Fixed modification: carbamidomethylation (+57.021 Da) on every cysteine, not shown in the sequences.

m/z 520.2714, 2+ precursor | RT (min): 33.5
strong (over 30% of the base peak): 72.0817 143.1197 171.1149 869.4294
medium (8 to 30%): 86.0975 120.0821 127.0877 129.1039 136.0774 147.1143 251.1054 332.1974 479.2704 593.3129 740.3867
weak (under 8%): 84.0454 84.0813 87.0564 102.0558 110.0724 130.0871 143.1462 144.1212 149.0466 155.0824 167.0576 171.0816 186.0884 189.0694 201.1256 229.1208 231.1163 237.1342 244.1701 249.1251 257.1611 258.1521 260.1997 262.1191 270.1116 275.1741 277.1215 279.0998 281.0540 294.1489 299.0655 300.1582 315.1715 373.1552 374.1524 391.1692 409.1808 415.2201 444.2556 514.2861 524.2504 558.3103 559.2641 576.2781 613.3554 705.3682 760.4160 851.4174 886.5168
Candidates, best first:
#1 AVEFNFGQK - high
Molecular formula: C48H70N12O14 | Error: +14.2 ppm | Explained intensity: 72% | Bond coverage: 7 of 8 | Measured neutral mass: 1038.528 Da | Order taken from the database: A1-V2
Matched peaks:
* 143.1197 = a2
* 72.0817 = immonium V
* 171.1149 = b2
* 869.4294 = y7
* 120.0821 = immonium F
* 740.3867 = y6
* 332.1974 = y3
* 593.3129 = y5
* 129.1039 = y1-H2O
* 147.1143 = y1
* 479.2704 = y4
* 851.4174 = y7-H2O
* 84.0813 = immonium K-NH3
* 373.1552 = int. EFN-H2O
* 201.1256 = int. VE-CO
* 102.0558 = immonium E
* 144.1212 = a2 M+1
* 258.1521 = y2-NH3
* 229.1208 = int. VE
* 130.0871 = y1-NH3
* 315.1715 = y3-NH3
* 84.0454 = immonium E-H2O
* 300.1582 = b3
* 391.1692 = int. EFN
* 277.1215 = int. EF
* 249.1251 = int. EF-CO
* 576.2781 = y5-NH3
* 87.0564 = immonium N
* 275.1741 = y2
* 186.0884 = int. GQ

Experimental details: Taxonomy: Homo sapiens. Recorded for this sample: strain: HK-2; material: cells. Protease: trypsin. For these measurements the instrument was Q Exactive and fragmentation was done by HCD.